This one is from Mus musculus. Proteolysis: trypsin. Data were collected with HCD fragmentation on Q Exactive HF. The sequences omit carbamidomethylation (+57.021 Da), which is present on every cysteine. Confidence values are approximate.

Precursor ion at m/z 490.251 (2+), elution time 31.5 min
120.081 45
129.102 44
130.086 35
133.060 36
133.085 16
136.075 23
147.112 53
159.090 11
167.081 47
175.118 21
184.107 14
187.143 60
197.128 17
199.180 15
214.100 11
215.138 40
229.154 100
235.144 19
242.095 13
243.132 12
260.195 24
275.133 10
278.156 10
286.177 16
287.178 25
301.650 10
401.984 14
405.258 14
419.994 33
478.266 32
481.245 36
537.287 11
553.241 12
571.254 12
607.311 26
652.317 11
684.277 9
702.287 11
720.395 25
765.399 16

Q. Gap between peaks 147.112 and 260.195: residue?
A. The match is leucine or isoleucine (L/I): gap 113.083, residue mass 113.084.

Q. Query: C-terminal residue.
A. K = lysine.

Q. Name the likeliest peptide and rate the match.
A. QMLESMIK, probability 99%

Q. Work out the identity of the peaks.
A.
129.102 → y_1-H2O
130.086 → y_1-NH3
147.112 → y_1
242.095 → b_2-H2O
260.195 → y_2
478.266 → y_4
481.245 → p-H2O(2+)
571.254 → b_5-H2O
607.311 → y_5
702.287 → b_6-H2O
720.395 → y_6

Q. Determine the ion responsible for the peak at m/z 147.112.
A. m/z 147.112 is labelled y_1, which refers to the last residue (K), charge 1+.

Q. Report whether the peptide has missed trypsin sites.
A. Zero missed sites.

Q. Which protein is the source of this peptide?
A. Pyruvate kinase PKM (Pkm, P52480), residues 329 to 336.